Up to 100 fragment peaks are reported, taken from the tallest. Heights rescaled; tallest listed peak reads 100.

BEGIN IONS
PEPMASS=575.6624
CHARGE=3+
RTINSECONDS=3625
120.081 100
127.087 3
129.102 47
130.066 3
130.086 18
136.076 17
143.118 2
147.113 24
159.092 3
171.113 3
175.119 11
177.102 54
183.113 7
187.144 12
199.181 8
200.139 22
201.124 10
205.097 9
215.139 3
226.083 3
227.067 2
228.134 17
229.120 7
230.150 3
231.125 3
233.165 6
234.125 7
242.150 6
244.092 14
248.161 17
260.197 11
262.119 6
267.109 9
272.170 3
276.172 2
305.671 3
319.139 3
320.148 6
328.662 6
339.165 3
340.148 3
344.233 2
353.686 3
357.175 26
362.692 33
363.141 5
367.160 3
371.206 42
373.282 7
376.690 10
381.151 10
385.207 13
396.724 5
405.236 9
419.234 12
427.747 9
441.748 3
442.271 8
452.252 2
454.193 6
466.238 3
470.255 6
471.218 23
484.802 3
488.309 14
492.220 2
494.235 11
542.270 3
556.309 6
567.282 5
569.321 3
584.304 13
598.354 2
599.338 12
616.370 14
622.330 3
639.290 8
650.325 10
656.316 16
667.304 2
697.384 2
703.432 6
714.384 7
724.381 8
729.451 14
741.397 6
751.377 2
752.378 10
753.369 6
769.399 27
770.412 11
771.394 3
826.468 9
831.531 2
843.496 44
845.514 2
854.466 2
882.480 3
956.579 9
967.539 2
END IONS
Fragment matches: 147.113: y1, 260.197: y2, 373.282: y3, 187.144: y3^2, 488.309: y4, 616.370: y5, 729.451: y6, 843.496: y7, 956.579: y8, 276.172: b2, 542.270: b4, 656.316: b5, 328.662: b5^2, 769.399: b6, 385.207: b6^2, 882.480: b7, 441.748: b7^2, 129.102: y1-H2O, 130.086: y1-NH3, 598.354: y5-H2O, 599.338: y5-NH3, 826.468: y7-NH3, 639.290: b5-NH3, 320.148: b5-NH3^2, 752.378: b6-NH3, 376.690: b6-NH3^2, 339.165: ENI-H2O internal, 357.175: ENI internal, 363.141: HEN-H2O internal, 381.151: HEN internal, 471.218: NIQD internal, 494.235: HENI internal, 120.081: immonium F
Peptide matches:
#1 FKHENIINIQDIIK, 99%
Precursor mass error: +1.9 ppm | Share of listed intensity explained: 50% | Bond coverage: 11 of 13 | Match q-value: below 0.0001 | Protein match: Mitogen-activated protein kinase (DPMN_007746, A0A9D4MWR7) | Protein positions: 77-90 | Protein's organism: Dreissena polymorpha | Observed mass: 1723.965 Da

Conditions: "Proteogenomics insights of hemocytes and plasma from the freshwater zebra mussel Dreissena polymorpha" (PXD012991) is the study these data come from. Sample origin: Dreissena polymorpha. The enzyme used for digestion was trypsin. Analysis was carried out on Q Exactive.